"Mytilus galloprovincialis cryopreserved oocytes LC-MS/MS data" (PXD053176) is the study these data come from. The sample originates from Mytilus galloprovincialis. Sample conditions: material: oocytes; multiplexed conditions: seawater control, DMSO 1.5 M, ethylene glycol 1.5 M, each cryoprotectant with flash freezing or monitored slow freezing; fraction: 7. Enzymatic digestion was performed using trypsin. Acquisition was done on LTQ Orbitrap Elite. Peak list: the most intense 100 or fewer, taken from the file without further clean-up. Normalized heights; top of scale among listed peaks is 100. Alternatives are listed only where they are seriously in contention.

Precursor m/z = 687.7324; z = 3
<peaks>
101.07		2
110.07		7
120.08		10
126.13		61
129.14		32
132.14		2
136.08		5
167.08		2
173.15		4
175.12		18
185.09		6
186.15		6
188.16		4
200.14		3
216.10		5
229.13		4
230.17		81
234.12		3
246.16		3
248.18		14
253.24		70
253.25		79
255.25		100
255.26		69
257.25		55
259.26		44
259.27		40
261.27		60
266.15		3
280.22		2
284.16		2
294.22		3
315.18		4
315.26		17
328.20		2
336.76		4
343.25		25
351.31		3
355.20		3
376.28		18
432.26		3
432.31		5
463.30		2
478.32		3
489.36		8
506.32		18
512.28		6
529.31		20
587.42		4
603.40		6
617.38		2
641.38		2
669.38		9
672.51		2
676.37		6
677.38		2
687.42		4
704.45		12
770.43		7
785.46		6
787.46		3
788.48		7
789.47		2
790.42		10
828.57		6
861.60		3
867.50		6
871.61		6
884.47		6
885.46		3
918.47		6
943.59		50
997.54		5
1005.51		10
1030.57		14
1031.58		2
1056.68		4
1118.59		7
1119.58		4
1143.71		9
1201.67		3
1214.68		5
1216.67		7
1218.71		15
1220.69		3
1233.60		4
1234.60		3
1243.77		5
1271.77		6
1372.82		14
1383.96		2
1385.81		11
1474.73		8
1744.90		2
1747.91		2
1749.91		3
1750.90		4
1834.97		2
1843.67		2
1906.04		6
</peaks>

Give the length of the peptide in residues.
The peptide is 14 residues long.

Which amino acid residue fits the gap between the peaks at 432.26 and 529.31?
The residue matching the gap of 97.05 is proline (P), residue mass 97.05.

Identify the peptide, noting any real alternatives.
[TMT6plex]-K[TMT6plex]LQDISQNFPSVAR (confident)

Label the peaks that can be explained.
101.07 = imm(Q), 120.08 = imm(F), 126.13 = tag reporter, 129.14 = tag reporter, 175.12 = y_1+, 229.13 = y_2-NH3+, 230.17 = tag ion, 246.16 = y_2+, 294.22 = b_1++, 328.20 = y_3-NH3+, 432.26 = y_4+, 512.28 = y_5-NH3+, 529.31 = y_5+, 587.42 = b_1+, 672.51 = a_2+, 676.37 = y_6+, 677.38 = y_6+ M+1, 790.42 = y_7+, 828.57 = b_3+, 918.47 = y_8+, 943.59 = b_4+, 1005.51 = y_9+, 1056.68 = b_5+, 1118.59 = y_10+, 1143.71 = b_6+, 1233.60 = y_11+, 1234.60 = y_11+ M+1, 1243.77 = a_7+, 1271.77 = b_7+, 1385.81 = b_8+